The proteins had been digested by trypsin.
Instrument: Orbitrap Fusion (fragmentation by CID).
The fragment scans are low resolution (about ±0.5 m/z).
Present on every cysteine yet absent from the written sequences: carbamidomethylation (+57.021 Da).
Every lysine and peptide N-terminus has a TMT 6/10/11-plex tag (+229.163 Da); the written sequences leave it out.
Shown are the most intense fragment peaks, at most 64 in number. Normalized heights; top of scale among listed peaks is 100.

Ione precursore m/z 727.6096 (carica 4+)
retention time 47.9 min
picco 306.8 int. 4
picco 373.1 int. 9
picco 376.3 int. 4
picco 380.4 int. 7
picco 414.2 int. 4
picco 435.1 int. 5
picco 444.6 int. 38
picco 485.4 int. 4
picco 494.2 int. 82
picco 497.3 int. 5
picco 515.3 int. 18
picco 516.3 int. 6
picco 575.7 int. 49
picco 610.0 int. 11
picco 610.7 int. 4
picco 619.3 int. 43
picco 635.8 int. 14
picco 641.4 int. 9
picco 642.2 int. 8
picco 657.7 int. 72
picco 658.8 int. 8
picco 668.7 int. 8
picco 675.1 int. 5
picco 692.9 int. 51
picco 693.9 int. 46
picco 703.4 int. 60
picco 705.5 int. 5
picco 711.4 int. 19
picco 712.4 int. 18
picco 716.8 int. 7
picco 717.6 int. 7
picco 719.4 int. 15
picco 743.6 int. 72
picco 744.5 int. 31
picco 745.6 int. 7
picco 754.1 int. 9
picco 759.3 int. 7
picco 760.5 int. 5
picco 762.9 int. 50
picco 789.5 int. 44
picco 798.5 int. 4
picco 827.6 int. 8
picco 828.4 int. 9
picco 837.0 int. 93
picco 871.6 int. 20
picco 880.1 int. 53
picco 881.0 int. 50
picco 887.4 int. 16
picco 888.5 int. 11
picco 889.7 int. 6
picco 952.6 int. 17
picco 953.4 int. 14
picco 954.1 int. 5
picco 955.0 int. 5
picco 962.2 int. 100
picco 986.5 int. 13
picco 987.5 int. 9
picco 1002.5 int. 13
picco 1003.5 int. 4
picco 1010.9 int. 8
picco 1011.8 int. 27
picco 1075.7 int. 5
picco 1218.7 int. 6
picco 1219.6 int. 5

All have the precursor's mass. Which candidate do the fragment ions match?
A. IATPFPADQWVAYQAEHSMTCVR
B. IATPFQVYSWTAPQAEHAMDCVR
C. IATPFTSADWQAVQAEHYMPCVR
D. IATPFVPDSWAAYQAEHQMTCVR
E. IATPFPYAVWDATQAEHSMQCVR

Candidate B.

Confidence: 99%
Fragment annotation:
y6^2+ 376.3
b2 414.2
y7^2+ or b6^2+ 444.6
b3-H2O 497.3
b3 515.3
b3 M+1 516.3
y16^3+ 641.4
y11^2+ 657.7
y12^2+ 692.9
y13^2+ 743.6
b5 759.3
y14-H2O^2+ 827.6
y15^2+ 880.1
b6 887.4
y16-H2O^2+ 952.6
b7 986.5
b7 M+1 987.5
b9-H2O 1218.7